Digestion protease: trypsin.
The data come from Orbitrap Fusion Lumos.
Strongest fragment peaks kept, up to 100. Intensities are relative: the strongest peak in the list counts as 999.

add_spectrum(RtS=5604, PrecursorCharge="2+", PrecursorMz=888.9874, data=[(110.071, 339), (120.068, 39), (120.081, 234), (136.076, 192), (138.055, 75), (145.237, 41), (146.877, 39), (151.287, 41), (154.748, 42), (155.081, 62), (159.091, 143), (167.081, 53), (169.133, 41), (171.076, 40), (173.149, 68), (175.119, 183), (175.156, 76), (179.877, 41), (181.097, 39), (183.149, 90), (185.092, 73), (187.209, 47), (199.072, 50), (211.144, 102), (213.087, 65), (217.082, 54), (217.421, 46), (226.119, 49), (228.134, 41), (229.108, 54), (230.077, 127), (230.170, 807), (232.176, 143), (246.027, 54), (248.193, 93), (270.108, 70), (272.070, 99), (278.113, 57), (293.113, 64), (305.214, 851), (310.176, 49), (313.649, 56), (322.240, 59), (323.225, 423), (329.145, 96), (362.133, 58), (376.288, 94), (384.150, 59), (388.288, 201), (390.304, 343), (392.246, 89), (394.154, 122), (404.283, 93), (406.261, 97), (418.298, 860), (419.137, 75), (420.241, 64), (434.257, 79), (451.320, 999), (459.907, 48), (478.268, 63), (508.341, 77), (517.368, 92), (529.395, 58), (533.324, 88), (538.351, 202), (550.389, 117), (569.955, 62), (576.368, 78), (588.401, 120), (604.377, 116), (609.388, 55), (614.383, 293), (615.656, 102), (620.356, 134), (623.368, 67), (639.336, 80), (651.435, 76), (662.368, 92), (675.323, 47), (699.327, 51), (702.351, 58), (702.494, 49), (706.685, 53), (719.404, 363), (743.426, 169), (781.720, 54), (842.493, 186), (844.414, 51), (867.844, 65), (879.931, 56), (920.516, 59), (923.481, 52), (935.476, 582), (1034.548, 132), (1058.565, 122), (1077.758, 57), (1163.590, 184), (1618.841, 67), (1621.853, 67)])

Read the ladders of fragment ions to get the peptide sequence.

Precursor m/z 888.9874 at 2+ works out to 1775.960 Da neutral mass.

Take water plus a proton (19.018) as the start and read the y series from the C-terminus:
y1 451.320: +432.302 = K(+304.21)
y2 614.383: +163.063 = Y
y3 743.426: +129.043 = E
y4 842.493: +99.067 = V
y6 1058.565: +216.072 = a gap (could be D + T, or E + S, in either order)
Step from the final y ion to the whole peptide (MH+): 718.40 = an unresolved gap

Take a proton (1.007) as the start and read the b series from the N-terminus:
b1 418.298: +417.291 = L/I with the terminal +304.21
b2 604.377: +186.079 = W
b3 719.404: +115.027 = D
b5 935.476: +216.072 = a gap (could be D + T, or E + S, in either order)
b6 1034.548: +99.072 = V
b7 1163.590: +129.042 = E
The last b ion falls 595.37 short of MH+ minus water, which corresponds to a gap (could be K(+304.21) + Y, in either order)

What the steps support is (tmtpro)-LWD[216.072 Da]VEYK(tmtpro); they leave the rest open. Read L as L or I.

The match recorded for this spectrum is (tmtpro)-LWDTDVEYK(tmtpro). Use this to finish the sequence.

TD weighs 216.075, for the gap of 216.072.
The whole peptide comes to 1775.959 Da, against 1775.960 measured.

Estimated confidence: near certain, 99%
Interpreted peaks:
y1 451.320
b1 418.298
whole tag 305.214
b5 935.476
b3 719.404
a1 390.304
y2 614.383
imm. Y 136.076
y4 842.493
b7 1163.590
y3 743.426
imm. W 159.091
b6 1034.548
y6 1058.565
b2 604.377